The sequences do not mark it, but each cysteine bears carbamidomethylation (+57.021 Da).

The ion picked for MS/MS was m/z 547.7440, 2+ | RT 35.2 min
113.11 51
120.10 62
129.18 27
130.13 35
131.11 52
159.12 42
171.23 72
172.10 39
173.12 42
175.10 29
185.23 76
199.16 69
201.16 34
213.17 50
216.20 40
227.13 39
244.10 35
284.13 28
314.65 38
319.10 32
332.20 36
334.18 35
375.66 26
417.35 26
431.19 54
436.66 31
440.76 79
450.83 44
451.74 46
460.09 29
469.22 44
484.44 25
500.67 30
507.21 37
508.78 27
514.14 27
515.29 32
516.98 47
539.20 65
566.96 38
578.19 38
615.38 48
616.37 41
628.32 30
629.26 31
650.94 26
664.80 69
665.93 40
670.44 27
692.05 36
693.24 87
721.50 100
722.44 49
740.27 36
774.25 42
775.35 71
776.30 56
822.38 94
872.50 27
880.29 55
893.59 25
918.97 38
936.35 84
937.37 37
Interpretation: GTNEDM[Oxidation]VFR[Label:13C(6)15N(4)]
Est. probability: 99%
Mods: oxidation on M6 and a heavy SILAC label on R9 | Theoretical neutral mass: 1093.4738 Da | Precursor error: -0.3 ppm | Explained intensity: 21% | Cleavages seen: 6 of 8 | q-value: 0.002 | Measured neutral mass: 1093.473 Da
Ion assignments:
immonium F: 120.10
a2: 131.11
b2: 159.12
y2: 332.20
y3: 431.19
y4: 578.19
y5: 693.24
y6: 822.38
y7: 936.35
y7 M+1: 937.37

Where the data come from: The sample was prepared from Sus scrofa domesticus. Sample conditions: material: articular cartilage explant; medium: SILAC DMEM with 10% dialyzed FBS, heavy arginine and lysine. Proteins were proteolysed with trypsin. MS instrument: Orbitrap Fusion Lumos | fragmentation: HCD. MS2 resolution: low (0.5 m/z tolerance).